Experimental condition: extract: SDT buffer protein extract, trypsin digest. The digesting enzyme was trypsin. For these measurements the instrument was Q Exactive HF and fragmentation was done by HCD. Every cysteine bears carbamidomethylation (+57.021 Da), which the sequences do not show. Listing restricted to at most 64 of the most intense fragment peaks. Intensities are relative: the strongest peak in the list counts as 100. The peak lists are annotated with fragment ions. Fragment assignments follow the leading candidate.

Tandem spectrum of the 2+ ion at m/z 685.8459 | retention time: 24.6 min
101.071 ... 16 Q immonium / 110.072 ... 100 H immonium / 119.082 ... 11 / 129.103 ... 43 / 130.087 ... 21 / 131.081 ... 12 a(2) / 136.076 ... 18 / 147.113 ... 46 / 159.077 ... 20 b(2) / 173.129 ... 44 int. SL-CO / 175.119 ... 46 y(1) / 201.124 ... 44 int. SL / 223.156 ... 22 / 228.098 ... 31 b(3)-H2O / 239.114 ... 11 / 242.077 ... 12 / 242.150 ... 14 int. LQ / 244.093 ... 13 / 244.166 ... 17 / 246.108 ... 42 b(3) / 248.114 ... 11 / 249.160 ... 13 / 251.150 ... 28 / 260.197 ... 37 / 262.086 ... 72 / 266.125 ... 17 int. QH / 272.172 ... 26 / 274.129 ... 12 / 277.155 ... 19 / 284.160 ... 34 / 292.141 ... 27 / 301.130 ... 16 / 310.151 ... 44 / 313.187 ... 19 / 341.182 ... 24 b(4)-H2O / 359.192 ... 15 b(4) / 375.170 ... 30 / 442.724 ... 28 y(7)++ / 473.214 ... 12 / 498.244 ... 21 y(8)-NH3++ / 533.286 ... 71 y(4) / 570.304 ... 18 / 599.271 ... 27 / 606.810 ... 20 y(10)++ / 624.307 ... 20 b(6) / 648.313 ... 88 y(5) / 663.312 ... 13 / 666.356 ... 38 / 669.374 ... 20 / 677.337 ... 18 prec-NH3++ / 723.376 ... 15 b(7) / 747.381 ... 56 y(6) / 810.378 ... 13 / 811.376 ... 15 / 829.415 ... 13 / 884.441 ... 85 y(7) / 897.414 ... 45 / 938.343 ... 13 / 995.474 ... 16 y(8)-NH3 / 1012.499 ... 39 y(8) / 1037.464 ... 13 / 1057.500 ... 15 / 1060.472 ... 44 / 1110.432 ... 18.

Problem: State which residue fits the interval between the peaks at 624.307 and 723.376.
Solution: Subtraction gives 99.069, which matches the residue mass of valine (V) (99.068).

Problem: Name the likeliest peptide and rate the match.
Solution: {"SASLQHVN[Deamidated]NMIR": "98%"}

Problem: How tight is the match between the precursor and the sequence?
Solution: We calculate m/z 685.8459, so the error is 0.0 ppm.

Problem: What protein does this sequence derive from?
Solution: Rootletin-like isoform X1 (LOC116290534, A0A6P8HCS5, Actinia tenebrosa), residues 273 to 284.